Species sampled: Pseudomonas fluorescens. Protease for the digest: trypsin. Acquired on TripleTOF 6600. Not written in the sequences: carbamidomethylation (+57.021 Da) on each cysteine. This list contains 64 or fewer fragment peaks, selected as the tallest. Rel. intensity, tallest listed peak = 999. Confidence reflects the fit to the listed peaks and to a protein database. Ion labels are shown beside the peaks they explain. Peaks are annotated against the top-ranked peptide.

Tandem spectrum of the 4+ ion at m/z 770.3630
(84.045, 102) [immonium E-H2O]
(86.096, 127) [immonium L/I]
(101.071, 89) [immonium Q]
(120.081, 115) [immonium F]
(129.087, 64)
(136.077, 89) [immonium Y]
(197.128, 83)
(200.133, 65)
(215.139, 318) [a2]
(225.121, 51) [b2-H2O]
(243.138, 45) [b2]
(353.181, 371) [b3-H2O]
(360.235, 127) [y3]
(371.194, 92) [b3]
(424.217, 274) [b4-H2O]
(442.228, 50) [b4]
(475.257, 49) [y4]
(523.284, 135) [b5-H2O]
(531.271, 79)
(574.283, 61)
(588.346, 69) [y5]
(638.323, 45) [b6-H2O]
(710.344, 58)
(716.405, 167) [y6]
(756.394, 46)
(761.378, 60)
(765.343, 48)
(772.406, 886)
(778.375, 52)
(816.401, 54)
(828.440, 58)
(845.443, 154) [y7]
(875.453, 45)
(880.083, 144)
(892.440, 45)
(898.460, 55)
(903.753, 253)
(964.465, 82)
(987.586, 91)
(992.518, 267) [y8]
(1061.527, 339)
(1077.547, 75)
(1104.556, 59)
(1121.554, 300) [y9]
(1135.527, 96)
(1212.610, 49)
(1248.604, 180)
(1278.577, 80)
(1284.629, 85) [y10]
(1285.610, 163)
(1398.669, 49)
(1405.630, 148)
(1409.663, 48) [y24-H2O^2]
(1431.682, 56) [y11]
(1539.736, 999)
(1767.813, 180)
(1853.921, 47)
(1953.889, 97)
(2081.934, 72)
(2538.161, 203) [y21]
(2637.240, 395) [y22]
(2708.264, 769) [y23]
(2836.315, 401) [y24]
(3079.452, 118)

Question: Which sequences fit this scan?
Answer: EIQAVDTPKYNEDSGFYEFEQLDGKR
ID confidence: 99%

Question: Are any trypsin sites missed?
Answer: Uncut after K9 and K25; total 2.

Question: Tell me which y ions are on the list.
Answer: y3, y4, y5, y6, y7, y8, y9, y10, y11, y21, y22, y23 and y24.

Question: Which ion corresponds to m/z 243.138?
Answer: m/z 243.138 is identified as b2, representing the first 2 residues (EI), charge 1+.

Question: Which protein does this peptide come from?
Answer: YgdI/YgdR family lipoprotein (DL347_23215, A0A0W0H266), residues 34 to 59.